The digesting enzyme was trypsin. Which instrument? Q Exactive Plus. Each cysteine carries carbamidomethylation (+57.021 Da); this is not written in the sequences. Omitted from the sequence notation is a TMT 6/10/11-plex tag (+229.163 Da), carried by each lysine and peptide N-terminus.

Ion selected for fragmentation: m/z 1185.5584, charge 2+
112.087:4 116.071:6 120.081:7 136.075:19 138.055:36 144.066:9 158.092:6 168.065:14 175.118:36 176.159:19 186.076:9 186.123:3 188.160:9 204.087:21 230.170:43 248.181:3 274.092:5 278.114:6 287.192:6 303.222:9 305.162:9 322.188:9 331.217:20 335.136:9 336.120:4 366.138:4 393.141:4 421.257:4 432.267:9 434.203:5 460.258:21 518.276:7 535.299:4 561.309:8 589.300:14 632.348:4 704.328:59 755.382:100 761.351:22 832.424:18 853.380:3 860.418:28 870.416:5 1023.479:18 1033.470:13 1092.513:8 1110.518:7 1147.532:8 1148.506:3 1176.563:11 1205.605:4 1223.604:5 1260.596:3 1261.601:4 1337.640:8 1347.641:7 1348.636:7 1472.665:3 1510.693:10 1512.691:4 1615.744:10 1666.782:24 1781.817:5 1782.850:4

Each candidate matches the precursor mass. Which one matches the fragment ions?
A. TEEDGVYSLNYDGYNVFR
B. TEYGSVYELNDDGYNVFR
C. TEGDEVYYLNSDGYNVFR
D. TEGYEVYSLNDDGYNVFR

A, that is, TEEDGVYSLNYDGYNVFR.

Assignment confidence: 99%
Annotation: y6 = 755.382, b4 = 704.328, whole tag = 230.170, y1 = 175.118, b6 = 860.418, y14 = 1666.782, b5 = 761.351, b2 = 460.258, b1 = 331.217, Y immonium = 136.075, b7 = 1023.479, a6 = 832.424, b3 = 589.300, y8 = 1033.470, prec-H2O²⁺ = 1176.563, b12 = 1615.744, y12 = 1510.693, a1 = 303.222, internal GYN = 335.136, a2 = 432.267, y2-NH3 = 305.162, y2 = 322.188, a3 = 561.309, b8-H2O = 1092.513, b10 = 1337.640, F immonium = 120.081, y4-NH3 = 518.276, y11 isotope = 1348.636, b8 = 1110.518, y11 = 1347.641, internal NY = 278.114, y1-NH3 = 158.092, y15 = 1781.817, internal GYNV = 434.203, y7 = 870.416, b9 = 1223.604, y4 = 535.299, R-NH3 immonium = 112.087, y10 isotope = 1261.601, internal NYD = 393.141, internal YDG = 336.120, y3 = 421.257, y10 = 1260.596, y7-NH3 = 853.380